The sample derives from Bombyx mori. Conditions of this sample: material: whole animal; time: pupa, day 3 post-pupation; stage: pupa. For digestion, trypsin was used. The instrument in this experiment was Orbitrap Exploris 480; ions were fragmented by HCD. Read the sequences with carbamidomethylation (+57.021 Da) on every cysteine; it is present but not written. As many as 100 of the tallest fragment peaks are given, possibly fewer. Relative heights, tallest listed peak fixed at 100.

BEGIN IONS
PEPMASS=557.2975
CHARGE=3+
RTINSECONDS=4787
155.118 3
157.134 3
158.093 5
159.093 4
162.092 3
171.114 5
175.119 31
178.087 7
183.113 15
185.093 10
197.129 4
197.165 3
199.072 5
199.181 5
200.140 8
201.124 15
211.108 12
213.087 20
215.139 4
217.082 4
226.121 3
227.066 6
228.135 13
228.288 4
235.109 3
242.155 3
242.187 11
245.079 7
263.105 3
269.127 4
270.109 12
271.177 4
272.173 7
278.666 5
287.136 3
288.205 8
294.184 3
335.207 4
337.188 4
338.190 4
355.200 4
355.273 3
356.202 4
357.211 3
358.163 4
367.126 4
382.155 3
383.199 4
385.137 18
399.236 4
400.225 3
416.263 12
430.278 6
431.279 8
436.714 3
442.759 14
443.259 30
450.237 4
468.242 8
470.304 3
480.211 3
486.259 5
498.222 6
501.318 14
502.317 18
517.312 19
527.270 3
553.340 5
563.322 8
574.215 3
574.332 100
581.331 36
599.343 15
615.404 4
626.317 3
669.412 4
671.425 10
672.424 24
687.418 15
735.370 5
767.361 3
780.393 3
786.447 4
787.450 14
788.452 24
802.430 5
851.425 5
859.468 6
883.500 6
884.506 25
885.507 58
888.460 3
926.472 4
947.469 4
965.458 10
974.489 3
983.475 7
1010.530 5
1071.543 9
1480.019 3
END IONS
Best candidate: EDLKIPDGDLGTQLR
Conf.: confident
Could also be: none in contention
Mods: none; Molecular formula: C71H120N20O26; Theoretical neutral mass: 1668.8683 Da; Precursor error: +1.4 ppm; Intensity explained: 42%; Bonds covered: 12 of 14; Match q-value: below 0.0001; Protein match: Eukaryotic translation initiation factor 5A (eIF5A, Q4F863); Observed mass: 1668.871 Da
Marked peaks: 574.33 = y5, 581.33 = b5-H2O, 175.12 = y1, 517.31 = y4, 385.14 = int. PDGD, 687.42 = y6, 599.34 = b5, 416.26 = y3, 270.11 = int. PDG, 965.46 = b9-H2O, 1071.54 = y10, 468.24 = b4-H2O, 288.21 = y2, 245.08 = b2, 983.48 = b9, 498.22 = int. PDGDL, 227.07 = b2-H2O, 859.47 = y8, 851.43 = b8-NH3, 486.26 = b4, 158.09 = y1-NH3, 278.67 = y5-H2O++, 399.24 = y3-NH3, 271.18 = y2-NH3, 358.16 = b3, 335.21 = y6-H2O++, 269.13 = int. GTQ-H2O, 217.08 = a2, 669.41 = y6-H2O, 287.14 = int. GTQ, 355.27 = int. LKI, 400.23 = int. LGTQ, 974.49 = y9, 527.27 = y10-H2O++